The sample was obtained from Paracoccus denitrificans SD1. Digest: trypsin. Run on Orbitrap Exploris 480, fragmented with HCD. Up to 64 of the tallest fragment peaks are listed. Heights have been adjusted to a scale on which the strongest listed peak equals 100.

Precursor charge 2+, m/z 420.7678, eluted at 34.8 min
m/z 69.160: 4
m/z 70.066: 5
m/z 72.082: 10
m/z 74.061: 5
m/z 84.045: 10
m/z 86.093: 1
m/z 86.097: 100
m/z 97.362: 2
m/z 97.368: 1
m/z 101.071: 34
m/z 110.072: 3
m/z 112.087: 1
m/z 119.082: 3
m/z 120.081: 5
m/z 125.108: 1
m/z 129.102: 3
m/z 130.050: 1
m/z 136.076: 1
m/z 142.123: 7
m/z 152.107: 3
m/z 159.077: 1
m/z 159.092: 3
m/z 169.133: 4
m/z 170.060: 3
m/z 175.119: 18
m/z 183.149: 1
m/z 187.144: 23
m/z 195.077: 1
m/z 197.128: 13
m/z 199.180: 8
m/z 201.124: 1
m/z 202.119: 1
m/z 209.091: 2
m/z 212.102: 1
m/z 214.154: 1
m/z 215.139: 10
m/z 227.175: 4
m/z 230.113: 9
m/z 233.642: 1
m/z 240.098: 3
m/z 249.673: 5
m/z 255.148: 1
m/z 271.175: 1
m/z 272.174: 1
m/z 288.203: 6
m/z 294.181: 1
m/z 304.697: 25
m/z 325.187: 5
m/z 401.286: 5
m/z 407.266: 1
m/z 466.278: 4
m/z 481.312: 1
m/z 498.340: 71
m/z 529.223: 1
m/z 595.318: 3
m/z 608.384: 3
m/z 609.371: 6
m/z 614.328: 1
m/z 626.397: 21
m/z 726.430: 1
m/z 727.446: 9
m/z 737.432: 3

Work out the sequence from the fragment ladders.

The precursor has m/z 420.7678 and charge 2+, which gives a neutral mass of 839.521 Da.

y series (read from the C-terminus; start 19.018, water plus a proton):
y1 175.119: +156.101 = R
y2 288.203: +113.084 = L/I
y3 401.286: +113.083 = L/I
y4 498.340: +97.054 = P
y5 626.397: +128.057 = Q
y6 727.446: +101.049 = T
Final y -> MH+: 113.08 = L/I

The peptide assignment is LTQPLLR, for which the calculated mass is 839.523 Da. Note that the steps do not separate L from I.

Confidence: near certain
Ions assigned: imm. L/I = 86.097; y4 = 498.340; imm. Q = 101.071; a2 = 187.144; y5 = 626.397; y1 = 175.119; b2-18 = 197.128; b2 = 215.139; imm. Q-17 = 84.045; y6 = 727.446; internal TQ = 230.113; internal LL-28 = 199.180; y2 = 288.203; y5-17 = 609.371; imm. P = 70.066; b3-18 = 325.187; imm. T = 74.061; y4(2+) = 249.673; y3 = 401.286; internal LL = 227.175; y4-17 = 481.312; imm. R-17 = 112.087; y2-17 = 271.175; internal TQ-18 = 212.102; internal TQ-28 = 202.119